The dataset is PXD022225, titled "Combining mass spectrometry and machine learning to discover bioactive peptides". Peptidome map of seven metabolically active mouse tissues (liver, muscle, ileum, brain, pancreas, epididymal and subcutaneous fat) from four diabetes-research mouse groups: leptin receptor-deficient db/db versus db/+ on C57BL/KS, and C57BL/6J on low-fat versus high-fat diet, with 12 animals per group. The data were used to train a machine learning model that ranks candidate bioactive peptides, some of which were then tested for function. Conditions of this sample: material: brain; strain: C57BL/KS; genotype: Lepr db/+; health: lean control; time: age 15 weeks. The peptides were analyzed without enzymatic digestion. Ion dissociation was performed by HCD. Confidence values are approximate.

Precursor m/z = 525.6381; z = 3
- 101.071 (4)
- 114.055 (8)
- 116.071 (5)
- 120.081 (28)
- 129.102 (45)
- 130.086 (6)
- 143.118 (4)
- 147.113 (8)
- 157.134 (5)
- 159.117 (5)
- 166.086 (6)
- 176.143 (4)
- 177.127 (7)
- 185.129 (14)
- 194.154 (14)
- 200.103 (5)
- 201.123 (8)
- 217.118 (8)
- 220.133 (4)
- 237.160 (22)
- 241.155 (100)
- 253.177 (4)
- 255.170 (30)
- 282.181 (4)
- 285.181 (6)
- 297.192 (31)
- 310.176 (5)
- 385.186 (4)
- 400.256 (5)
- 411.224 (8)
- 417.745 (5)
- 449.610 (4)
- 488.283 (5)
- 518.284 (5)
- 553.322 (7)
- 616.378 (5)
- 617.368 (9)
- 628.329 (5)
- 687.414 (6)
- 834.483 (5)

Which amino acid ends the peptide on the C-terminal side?
Lysine (K)

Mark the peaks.
147.113: y1, 488.283: y4, 616.378: y5, 687.414: y6, 834.483: y7, 417.745: y7^2, 553.322: y10^2, 617.368: y11^2, 449.610: y12^3, 114.055: b1, 628.329: b6, 129.102: y1-H2O, 130.086: y1-NH3, 400.256: IKTG internal, 101.071: Imm-Q, 120.081: Imm-F

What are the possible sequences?
[Acetyl]-ADIKTGIFAKNVQK
Confidence: 0.99